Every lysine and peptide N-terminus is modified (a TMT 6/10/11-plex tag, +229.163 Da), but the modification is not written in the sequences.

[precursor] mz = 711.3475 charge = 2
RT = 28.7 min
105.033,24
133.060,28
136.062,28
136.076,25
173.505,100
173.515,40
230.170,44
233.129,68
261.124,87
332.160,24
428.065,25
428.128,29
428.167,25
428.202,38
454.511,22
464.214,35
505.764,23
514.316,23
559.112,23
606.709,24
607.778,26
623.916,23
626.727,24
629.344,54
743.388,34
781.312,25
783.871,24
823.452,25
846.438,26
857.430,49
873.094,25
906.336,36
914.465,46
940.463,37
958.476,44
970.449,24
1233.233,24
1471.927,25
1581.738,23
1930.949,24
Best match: GNIDNNTPYAN (confidence 0.99)
Chemical formula: C57[13C]4H93N16[15N]O22; Backbone bonds with an ion: 6 of 10; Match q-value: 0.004; Taxon: Homo sapiens; Measured neutral mass: 1420.680 Da; Cleavage: one end was not made by the enzyme; Stretches of unproven order: G1-I3, P8-A10
Peak annotations: 629.34 is b(4); 857.43 is b(6); 230.17 is whole tag; 958.48 is b(7); 940.46 is b(7)-H2O; 464.21 is y(4); 743.39 is b(5); 133.06 is y(1); 136.08 is imm Y; 332.16 is internal PYA; 514.32 is b(3)

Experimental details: Source organism: Homo sapiens. Recorded for this sample: material: pituitary tumour tissue; clinical group: non-functioning pituitary tumour; extract: TiO2 phosphopeptide enrichment; tmt channels: non-invasive/non-recurrent (126), invasive (127, 129), recurrent (130); fraction: bRPLC fraction 9. Digestion of the proteins employed trypsin. Mass spectrometer: LTQ Orbitrap. Fragmentation method: HCD.